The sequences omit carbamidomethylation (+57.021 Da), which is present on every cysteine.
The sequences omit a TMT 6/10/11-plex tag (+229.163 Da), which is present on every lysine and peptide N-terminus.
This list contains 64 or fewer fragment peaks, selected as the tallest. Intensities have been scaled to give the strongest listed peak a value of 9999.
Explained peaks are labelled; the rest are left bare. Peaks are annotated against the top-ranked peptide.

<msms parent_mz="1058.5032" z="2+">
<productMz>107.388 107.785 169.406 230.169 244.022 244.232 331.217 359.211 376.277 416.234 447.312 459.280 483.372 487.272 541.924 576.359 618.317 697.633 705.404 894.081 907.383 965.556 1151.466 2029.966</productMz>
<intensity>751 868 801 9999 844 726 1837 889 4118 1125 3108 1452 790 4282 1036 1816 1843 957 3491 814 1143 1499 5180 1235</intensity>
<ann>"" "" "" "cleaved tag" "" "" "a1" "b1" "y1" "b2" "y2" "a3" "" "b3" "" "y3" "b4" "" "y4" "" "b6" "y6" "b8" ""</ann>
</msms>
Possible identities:
- EGAMCEEDFIEEAK	firm, 99%
Modified residues: only the fixed ones
Monoisotopic mass: 2114.9906 Da
Precursor mass error: +0.6 ppm
Explained intensity: 83%
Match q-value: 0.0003
Protein: Tyrosine-protein kinase Tec (TEC, P42680)
Residues: 402-415
Observed mass: 2114.992 Da

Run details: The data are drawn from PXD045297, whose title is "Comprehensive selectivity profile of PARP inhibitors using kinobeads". The sample derives from Homo sapiens. Protease for the digest: trypsin.